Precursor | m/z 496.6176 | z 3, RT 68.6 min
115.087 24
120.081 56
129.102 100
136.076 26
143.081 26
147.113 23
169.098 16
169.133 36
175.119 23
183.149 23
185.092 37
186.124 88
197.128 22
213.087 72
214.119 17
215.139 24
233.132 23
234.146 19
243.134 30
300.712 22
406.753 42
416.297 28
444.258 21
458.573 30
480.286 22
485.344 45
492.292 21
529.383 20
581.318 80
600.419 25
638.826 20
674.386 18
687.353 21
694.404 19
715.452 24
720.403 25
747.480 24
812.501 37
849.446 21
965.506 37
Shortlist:
1. NVLEDAVYVPIKK - 90%
Chemical formula: C69H114N16O20
Monoisotopic mass: 1486.8395 Da
Backbone bonds with an ion: 4 of 12
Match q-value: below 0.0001
Source protein: Citrate synthase (DWX27_18970, A0A3E4IKE3)
Position in protein: 434-446
Organism: Bacteroides intestinalis
Neutral mass: 1486.831 Da
Stretches of unproven order: N1-V2, L3-V7, Y8-V9, P10-K12
Ion assignments: y1-H2O (129.10), a2 (186.12), y4 (485.34), immonium Y (136.08), y6 (747.48), y1 (147.11), b2 (214.12)
Probably co-isolated: VGKLEFPDALLKR [z=3] - y1 (175.12), y3 (416.30), y4 (529.38), y5 (600.42), b6 (674.39), y7 (812.50)

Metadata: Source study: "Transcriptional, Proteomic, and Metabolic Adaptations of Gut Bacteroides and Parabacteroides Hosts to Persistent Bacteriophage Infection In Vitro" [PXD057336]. The proteins underwent trypsin digestion. The fragmentation method was HCD, and the measurements were made on Orbitrap Exploris 480.